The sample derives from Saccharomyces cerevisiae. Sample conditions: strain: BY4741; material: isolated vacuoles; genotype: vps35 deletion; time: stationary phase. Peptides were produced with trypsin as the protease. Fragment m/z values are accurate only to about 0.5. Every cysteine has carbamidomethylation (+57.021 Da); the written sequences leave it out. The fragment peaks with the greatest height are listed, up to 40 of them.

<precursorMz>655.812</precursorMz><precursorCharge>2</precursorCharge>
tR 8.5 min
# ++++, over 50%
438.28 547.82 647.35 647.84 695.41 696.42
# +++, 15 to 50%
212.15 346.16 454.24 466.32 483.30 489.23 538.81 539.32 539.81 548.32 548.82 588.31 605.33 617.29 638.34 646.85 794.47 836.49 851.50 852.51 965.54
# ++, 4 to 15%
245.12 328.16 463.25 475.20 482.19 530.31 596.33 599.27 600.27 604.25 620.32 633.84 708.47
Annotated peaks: y3 +YKR 466.32 | y6 +EQL 836.49 | y7 +E 965.54 | y7^2 483.30 | y8^2 +E 547.82 | y9^2 +D 605.33 | b3 +TDE 346.16 | b4 +E 475.20 | b5 +E 604.25 | b3-H2O 328.16 | precursor-H2O^2 646.85
Peptide call: TDEEEQLYKR
Assignment confidence: 0.99
Matched intensity: 23%
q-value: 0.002
Taxon: Saccharomyces cerevisiae